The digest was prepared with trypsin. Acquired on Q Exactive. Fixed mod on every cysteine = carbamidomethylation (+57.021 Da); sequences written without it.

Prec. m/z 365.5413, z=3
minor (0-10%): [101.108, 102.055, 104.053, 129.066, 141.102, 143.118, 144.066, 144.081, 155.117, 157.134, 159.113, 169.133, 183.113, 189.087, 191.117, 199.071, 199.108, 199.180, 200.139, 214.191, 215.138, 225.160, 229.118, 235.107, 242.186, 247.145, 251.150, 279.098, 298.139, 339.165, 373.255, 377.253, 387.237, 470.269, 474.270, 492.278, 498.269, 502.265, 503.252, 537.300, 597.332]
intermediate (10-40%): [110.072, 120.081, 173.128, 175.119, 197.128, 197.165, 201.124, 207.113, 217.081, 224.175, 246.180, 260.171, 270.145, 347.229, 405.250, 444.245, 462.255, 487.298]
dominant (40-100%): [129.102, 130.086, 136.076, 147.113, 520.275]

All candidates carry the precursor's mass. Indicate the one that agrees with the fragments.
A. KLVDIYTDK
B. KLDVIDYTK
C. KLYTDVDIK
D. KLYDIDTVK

Candidate D.

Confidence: 99%
Assignments: a_1 (101.108) | y_1-H2O (129.102) | y_1-NH3 (130.086) | Y immonium (136.076) | y_1 (147.113) | int. TV-CO (173.128) | int. TV-H2O (183.113) | int. DT-CO (189.087) | int. DT-H2O (199.071) | int. TV (201.124) | a_2 (214.191) | int. DT (217.081) | b_2-H2O (224.175) | b_2-NH3 (225.160) | int. DI (229.118) | b_2 (242.186) | y_2 (246.180) | int. YD (279.098) | y_3 (347.229) | a_3 (377.253) | b_3-H2O (387.237) | b_3 (405.250) | y_4-H2O (444.245) | y_4 (462.255) | a_4 (492.278) | b_4-H2O (502.265) | b_4-NH3 (503.252) | b_4 (520.275)